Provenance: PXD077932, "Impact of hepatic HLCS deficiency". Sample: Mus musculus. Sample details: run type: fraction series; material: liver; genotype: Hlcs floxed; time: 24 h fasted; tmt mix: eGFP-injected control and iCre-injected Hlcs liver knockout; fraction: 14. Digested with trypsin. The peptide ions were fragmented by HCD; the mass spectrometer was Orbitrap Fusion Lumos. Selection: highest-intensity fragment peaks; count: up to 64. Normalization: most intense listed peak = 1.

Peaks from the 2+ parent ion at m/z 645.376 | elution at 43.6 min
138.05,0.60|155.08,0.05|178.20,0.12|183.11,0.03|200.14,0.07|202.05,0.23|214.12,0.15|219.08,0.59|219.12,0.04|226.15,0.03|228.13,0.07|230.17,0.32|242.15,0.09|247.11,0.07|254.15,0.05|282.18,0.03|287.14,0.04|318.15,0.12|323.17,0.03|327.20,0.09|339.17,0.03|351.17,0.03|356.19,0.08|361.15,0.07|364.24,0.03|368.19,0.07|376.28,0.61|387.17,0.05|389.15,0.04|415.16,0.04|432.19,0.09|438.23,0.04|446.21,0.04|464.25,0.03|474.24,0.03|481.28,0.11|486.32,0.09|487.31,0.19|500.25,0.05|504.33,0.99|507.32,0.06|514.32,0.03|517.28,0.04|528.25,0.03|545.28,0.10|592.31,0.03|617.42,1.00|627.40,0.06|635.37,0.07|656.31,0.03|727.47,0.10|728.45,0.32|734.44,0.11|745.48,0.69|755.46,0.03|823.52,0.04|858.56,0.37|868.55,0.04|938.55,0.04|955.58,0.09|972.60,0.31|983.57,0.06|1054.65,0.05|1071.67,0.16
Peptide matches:
* AM[Oxidation]VNLQIQK[TMT6plex]	almost certain
Elemental formula: C53[13C]4H101N14[15N]O16S | Theoretical neutral mass: 1288.7376 Da | Cleavages seen: 7 of 8 | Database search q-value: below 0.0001 | Source protein: CDGSH iron-sulfur domain-containing protein 1 (Cisd1, Q91WS0) | Residues: 43-51 | Precursor neutral mass: 1288.737 Da | Residues whose order the peaks leave open: A1-M2
Peaks accounted for:
155.08  b2-CH4SO
200.14  int NL-CO
214.12  int VN
219.08  b2
219.12  int M[Oxidation]V-CO
228.13  int NL
230.17  tag ion
242.15  int LQ
247.11  int M[Oxidation]V
254.15  b3-CH4SO
318.15  b3
327.20  int VNL
356.19  int NLQ
361.15  int M[Oxidation]VN
368.19  b4-CH4SO
376.28  y1
415.16  b4-NH3
432.19  b4
474.24  int M[Oxidation]VNL
481.28  b5-CH4SO
486.32  y2-H2O
487.31  y2-NH3
504.33  y2
517.28  a5
528.25  b5-NH3
545.28  b5
617.42  y3
656.31  b6-NH3
727.47  y4-H2O
728.45  y4-NH3
745.48  y4
858.56  y5
955.58  y6-NH3
972.60  y6
1054.65  y7-NH3
1071.67  y7